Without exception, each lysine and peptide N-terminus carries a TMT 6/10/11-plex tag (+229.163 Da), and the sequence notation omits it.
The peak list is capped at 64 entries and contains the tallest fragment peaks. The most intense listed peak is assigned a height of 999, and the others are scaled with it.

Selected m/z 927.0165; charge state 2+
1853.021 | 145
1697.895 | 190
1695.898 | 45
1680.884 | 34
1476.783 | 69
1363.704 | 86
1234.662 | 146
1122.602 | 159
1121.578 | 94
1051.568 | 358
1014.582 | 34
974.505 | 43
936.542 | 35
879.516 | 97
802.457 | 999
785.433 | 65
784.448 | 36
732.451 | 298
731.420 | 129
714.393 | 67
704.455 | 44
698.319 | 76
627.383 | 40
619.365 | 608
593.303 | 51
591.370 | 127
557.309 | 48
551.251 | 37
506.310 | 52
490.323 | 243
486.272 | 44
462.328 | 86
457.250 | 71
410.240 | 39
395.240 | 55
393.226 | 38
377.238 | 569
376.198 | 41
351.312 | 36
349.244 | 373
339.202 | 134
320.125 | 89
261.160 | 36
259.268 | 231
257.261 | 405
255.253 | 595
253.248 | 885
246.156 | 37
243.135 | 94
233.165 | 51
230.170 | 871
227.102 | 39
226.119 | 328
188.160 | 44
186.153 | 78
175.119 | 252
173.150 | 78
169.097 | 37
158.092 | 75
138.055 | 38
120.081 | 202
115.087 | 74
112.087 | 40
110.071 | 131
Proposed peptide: FIEIFGDAPQLFAR
Est. probability: 99%
Modified residues: only the fixed ones; Calculated monoisotopic mass: 1852.0086 Da; Mass error: +5.3 ppm; Intensity explained: 69%; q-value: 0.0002; Order not fixed by the main ion series: P9-Q10
Fragment ions: y7 = 802.46 | intact tag = 230.17 | b3 = 619.37 | b1 = 377.24 | a1 = 349.24 | b7 = 1051.57 | int(PQ) = 226.12 | b4 = 732.45 | y1 = 175.12 | b2 = 490.32 | imm F = 120.08 | b8 = 1122.60 | y11 = 1234.66 | precursor = 1853.02 | int(PQL) = 339.20 | y6 = 731.42 | a3 = 591.37 | b5 = 879.52 | y10 = 1121.58 | int(IE) = 243.14 | int(FGD) = 320.13 | y12 = 1363.70 | a2 = 462.33 | y1-17 = 158.09 | y13 = 1476.78 | y6-17 = 714.39 | y7-17 = 785.43 | y4 = 506.31 | int(IF-28) = 233.17 | int(PQLFA) = 557.31 | a4 = 704.46 | int(PQLF) = 486.27 | y9 = 974.51 | y3-17 = 376.20 | imm R-17 = 112.09 | int(APQL) = 410.24 | y3 = 393.23 | int(AP) = 169.10 | y2 = 246.16 | int(IF) = 261.16 | b6 = 936.54

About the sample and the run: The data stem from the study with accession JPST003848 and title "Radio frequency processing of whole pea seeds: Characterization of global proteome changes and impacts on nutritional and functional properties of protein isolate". Origin (species): Lathyrus oleraceus subsp. oleraceus. Peptides were generated by digestion with trypsin. The instrument was Q Exactive.